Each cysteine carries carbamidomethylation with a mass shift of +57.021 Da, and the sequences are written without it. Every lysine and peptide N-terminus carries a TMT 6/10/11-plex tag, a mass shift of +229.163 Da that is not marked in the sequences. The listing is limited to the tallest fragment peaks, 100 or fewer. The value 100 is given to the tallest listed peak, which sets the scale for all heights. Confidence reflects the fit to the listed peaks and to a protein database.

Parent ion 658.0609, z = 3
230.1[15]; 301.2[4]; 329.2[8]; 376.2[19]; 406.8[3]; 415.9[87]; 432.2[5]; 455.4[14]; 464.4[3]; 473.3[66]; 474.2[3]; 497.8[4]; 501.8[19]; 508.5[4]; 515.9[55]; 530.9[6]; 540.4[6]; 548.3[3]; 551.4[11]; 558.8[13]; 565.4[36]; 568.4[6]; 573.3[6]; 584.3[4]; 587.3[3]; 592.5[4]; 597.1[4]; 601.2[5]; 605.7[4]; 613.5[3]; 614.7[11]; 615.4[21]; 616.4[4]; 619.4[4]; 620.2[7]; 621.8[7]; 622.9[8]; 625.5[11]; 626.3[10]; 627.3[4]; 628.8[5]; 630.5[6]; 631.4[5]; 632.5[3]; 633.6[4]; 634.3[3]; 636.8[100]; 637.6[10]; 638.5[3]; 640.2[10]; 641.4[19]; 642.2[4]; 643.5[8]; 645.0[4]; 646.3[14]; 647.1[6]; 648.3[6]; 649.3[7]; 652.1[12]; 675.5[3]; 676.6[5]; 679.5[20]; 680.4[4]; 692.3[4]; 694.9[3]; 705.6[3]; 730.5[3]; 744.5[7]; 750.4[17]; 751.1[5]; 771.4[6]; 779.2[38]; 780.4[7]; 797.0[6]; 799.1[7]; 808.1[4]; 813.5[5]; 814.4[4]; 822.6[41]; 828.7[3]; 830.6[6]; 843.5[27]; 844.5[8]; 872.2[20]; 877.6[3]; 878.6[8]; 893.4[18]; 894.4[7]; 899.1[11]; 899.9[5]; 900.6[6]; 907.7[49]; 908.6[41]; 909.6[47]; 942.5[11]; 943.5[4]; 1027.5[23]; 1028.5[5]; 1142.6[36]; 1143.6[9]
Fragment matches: 301.2: a1, 329.2: b1, 376.2: y1, 415.9: y3 2+, 455.4: y2-H2O, 473.3: y2, 474.2: y2 isotope, 584.3: b4, 587.3: y6 2+, 641.4: b5, 652.1: prec-H2O 3+, 694.9: y9 2+, 730.5: y10 2+, 750.4: b11 2+, 779.2: y11 2+, 822.6: y12 2+, 830.6: y3, 1027.5: b9, 1028.5: b9 isotope, 1142.6: b10, 1143.6: b10 isotope
Likeliest peptide: VSPAGGTLDDKPK (99%)
Theoretical neutral mass: 1971.1609 Da; Cleavages seen: 10 of 12; From protein: HMG box transcription factor BBX (BBX, Q8WY36); Residues: 843-855; Protein's organism: Homo sapiens

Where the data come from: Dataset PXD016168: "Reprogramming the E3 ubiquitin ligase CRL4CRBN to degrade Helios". Organism(s): Homo sapiens. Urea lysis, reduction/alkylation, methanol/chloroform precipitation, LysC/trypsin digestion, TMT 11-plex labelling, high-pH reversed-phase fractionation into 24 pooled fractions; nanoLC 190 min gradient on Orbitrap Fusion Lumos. The sample: run type: fraction series; strain: Jurkat; material: cells; health: T-cell acute lymphoblastic leukemia cell line; time: 4 hours; tmt channels: vehicle (DMSO) x3, ALV1 1 µM, ALV2 1 µM; fraction: 1. Enzyme used for proteolysis: trypsin. Acquisition: CID on Orbitrap Fusion Lumos. Fragment m/z values are accurate only to about 0.5.